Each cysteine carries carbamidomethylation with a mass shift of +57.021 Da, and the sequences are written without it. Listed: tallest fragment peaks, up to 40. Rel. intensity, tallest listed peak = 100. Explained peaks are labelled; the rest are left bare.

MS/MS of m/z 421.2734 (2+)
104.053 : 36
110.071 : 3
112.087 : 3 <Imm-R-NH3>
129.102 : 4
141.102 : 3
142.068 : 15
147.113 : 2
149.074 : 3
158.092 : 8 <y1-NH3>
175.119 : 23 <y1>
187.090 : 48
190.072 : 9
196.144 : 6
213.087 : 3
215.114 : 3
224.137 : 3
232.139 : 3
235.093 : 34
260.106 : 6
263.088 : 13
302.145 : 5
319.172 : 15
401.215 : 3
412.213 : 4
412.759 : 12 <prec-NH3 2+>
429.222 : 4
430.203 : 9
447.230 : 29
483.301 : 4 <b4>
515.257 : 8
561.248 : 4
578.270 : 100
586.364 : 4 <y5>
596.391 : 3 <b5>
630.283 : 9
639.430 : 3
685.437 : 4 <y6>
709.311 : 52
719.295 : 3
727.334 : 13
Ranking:
1) RVVQLAR (good, 85%)
Chemical formula: C36H68N14O9; Calculated monoisotopic mass: 840.5294 Da; Error: +3.4 ppm; Explained intensity: 12%; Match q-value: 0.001; Observed mass: 840.532 Da

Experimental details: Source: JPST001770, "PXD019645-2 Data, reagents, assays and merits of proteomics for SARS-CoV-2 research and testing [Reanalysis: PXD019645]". Proteins were cut into peptides with trypsin. Recorded on Orbitrap Fusion Lumos.